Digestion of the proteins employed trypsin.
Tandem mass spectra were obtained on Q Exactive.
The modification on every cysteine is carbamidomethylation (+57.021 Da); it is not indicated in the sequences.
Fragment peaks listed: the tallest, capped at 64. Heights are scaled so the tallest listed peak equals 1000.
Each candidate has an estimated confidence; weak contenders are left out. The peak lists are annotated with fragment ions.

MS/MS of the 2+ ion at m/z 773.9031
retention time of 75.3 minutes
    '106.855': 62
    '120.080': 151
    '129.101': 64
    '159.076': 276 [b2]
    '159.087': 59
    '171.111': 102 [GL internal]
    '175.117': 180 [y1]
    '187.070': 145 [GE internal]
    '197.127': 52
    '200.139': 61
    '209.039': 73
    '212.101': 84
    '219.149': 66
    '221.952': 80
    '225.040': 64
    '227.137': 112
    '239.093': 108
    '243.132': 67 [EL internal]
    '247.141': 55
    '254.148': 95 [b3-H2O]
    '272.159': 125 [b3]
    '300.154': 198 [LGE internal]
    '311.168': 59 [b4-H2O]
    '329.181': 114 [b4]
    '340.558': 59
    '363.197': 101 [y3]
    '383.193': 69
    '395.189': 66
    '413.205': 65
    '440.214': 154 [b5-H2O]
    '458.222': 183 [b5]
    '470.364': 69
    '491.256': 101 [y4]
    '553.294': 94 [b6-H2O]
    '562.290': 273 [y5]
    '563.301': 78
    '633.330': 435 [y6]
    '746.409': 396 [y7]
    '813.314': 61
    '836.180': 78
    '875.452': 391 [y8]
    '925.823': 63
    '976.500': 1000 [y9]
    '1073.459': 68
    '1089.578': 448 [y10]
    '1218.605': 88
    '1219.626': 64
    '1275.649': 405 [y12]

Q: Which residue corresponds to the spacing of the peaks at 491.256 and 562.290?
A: The peaks are 71.034 apart, matching alanine (A) with residue mass 71.037.

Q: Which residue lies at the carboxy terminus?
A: Arginine [R].

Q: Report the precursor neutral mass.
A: From (m/z − 1.00728) × 2 we get 1545.792 Da.

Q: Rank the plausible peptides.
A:
- TGLGELTELAAQSTR (0.99)